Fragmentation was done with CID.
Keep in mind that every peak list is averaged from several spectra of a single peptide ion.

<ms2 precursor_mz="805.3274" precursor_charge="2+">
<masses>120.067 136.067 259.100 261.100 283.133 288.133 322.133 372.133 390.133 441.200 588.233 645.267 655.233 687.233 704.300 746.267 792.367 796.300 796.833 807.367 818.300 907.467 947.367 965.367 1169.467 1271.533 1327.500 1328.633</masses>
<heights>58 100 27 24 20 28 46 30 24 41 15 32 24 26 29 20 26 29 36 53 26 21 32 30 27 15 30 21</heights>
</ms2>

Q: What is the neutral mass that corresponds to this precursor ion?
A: 1608.640 Da, obtained as 2 × (m/z − 1.00728).

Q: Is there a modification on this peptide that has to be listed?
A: No, nothing to report.

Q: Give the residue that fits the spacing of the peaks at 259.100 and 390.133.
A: gap=131.033; residue=methionine (M); residue mass=131.040

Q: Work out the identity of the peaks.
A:
ion	m/z
y1+	120.067
y2+	283.133
y4+	441.200
y6+	645.267
y7+	792.367
b2+	259.100
b3+	390.133
b7+	818.300
b8+	965.367
b10+	1169.467
b12+	1327.500
y3-H2O+	322.133
b3-H2O+	372.133
b6-NH3+	687.233
b8-H2O+	947.367
p-H2O++	796.300
p-NH3++	796.833

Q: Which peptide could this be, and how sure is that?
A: EEMENANFGFTGYT (0.99)

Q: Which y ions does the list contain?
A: y1, y2, y4, y6 and y7.

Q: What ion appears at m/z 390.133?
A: The peak at m/z 390.133 is b3+: the first 3 residues (EEM), charge 1+.